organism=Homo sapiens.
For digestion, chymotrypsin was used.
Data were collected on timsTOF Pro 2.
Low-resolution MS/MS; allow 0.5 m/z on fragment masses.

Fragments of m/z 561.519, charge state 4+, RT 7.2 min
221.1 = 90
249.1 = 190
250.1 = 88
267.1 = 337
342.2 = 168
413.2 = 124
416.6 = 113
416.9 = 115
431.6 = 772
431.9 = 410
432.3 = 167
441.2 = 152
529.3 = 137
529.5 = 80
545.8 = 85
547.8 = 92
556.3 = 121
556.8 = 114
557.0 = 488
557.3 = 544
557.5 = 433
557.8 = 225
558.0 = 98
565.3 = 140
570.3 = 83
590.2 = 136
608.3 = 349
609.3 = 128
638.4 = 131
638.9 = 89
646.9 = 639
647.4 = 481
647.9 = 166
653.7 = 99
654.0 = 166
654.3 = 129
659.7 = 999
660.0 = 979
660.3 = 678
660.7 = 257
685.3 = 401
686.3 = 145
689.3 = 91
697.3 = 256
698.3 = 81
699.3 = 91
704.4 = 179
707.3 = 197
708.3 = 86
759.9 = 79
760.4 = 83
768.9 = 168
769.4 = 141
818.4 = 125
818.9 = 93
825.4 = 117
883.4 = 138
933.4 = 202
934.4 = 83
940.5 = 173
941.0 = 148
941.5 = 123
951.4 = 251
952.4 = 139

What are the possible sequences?
EHPDEVEDPKNKKDAKSNY
Probability: 99%
Other possibilities: none in contention

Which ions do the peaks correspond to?
b2-18 249.1; b2 267.1; y7^2 413.2; y11^3 431.6; precursor-18^4 557.3; b5-18 590.2; b5 608.3; b5+i 609.3; y11^2 646.9; y17^3 659.7; b6-18 689.3; y6 697.3; y6+i 698.3; y12^2 704.4; b6 707.3; b6+i 708.3; y13-18^2 759.9; y13^2 768.9; y14^2 or b7-18 818.4; y7 825.4; y15^2 883.4; b8-18 933.4; b8-18+i 934.4; y16^2 940.5; b8 951.4; b8+i 952.4